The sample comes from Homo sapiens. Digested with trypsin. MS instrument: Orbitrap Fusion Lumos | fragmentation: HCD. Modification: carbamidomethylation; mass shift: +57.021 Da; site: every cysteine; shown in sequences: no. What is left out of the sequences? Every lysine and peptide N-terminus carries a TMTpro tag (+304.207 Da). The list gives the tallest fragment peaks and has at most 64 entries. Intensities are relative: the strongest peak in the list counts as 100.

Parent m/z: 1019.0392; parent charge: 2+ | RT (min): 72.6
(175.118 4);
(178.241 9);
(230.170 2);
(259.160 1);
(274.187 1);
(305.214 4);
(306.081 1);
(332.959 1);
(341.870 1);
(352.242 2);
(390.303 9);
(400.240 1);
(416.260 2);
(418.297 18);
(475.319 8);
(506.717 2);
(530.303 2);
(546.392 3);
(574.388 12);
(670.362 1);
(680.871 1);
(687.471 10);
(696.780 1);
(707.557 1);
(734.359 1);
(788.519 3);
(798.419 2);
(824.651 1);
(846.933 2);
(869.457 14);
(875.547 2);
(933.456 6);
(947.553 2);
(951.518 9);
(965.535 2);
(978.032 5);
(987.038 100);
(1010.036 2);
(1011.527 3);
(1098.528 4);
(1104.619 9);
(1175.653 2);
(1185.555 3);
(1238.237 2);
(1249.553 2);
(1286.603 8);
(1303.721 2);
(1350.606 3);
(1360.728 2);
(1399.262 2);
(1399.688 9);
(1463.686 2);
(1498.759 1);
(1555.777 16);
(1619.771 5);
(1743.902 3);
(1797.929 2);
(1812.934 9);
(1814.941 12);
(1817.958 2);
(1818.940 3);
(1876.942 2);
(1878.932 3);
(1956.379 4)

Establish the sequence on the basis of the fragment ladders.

Precursor record: m/z 1019.0392 | charge 2+ | neutral mass 2036.064 Da.

For the y series, read from the C-terminus and start from water plus a proton (19.018):
y1 175.118: +156.100 = R
y2 274.187: +99.069 = V
y4 416.260: +142.073 = tentatively A + A
y5 530.303: +114.043 = N
y7 734.359: +204.056 = possibly G + M(+15.99) (order not shown)
y9 933.456: +199.097 = possibly A + Q (order not shown)
y? 1249.553: +316.097 = unidentified residues
y? 1350.606: +101.053 = T
y? 1463.686: +113.080 = L/I
y? 1619.771: +156.085 = possibly R, or G + V (order not shown)
MH+ - last y ion: 417.30 = L/I with the terminal +304.21

Starting from a proton (1.007), the b series reads from the N-terminus:
b1 418.297: +417.290 = L/I with the terminal +304.21
b2 475.319: +57.022 = G
b3 574.388: +99.069 = V
b4 687.471: +113.083 = L/I
b5 788.519: +101.048 = T
b6 875.547: +87.028 = S
b? 1104.619: +229.072 = possibly D + N (order not shown)
b? 1175.653: +71.034 = A
b? 1303.721: +128.068 = Q
b? 1360.728: +57.007 = G

Given the precursor mass, the b ion at 1360.728 and the y ion at 530.303 break bonds that are 147.05 apart: M(+15.99)

Partial sequence: LGVLTS(229.072 Da)AQGM[Oxidation]N(142.073 Da)VR. Mass does not tell L from I, so L stands for either.

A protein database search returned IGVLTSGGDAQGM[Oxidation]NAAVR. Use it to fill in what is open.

Gap 229.072 -> GGD (229.070)
Gap 142.073 -> AA (142.074)
Its calculated mass is 2036.065 Da, and the precursor gives 2036.064.

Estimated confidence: 99%
Annotated peaks:
987.038	parent-CH4SO 2+
418.297	b1
1555.777	y17-CH4SO
869.457	y9-CH4SO
574.388	b3
687.471	b4
390.303	a1
1399.688	y15-CH4SO
1104.619	b9
475.319	b2
1286.603	y14-CH4SO
933.456	y9
1619.771	y17
175.118	y1
305.214	tag ion
1098.528	y12-CH4SO
1185.555	y13-CH4SO
1350.606	y14
788.519	b5
546.392	a3
798.419	y8-CH4SO
875.547	b6
1175.653	b10
1249.553	y13
530.303	y5
1463.686	y15
1303.721	b11
416.260	y4
1010.036	parent-H2O 2+
1360.728	b12
734.359	y7
1498.759	y16-CH4SO
274.187	y2
670.362	y7-CH4SO